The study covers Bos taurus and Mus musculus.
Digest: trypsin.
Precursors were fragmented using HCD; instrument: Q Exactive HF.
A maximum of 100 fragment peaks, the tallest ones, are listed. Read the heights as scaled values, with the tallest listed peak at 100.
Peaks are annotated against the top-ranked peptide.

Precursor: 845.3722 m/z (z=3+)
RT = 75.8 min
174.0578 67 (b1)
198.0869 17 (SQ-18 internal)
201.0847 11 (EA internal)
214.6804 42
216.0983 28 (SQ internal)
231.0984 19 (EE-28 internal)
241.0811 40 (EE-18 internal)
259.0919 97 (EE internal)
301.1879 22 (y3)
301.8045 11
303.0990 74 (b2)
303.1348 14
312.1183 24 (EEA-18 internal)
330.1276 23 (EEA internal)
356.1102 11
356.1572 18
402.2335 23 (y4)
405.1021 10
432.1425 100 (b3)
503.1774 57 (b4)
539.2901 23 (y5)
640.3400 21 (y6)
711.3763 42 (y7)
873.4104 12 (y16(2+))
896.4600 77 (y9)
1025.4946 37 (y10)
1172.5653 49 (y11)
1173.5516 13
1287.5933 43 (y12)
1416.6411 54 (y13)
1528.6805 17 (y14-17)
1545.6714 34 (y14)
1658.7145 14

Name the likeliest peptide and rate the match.
[+42.0106]-MEEAASQSLEEDFEGQATHTGPK (confident)

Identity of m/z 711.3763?
It is y7 at m/z 711.3763: the last 7 residues (ATHTGPK), charge 1+.

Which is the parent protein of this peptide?
Phosducin (Pdc, Q9QW08, Mus musculus), residues 1 to 23.

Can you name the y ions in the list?
y3, y4, y5, y6, y7, y9, y10, y11, y12, y13, y14 and y16.

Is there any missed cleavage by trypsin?
No missed cleavages.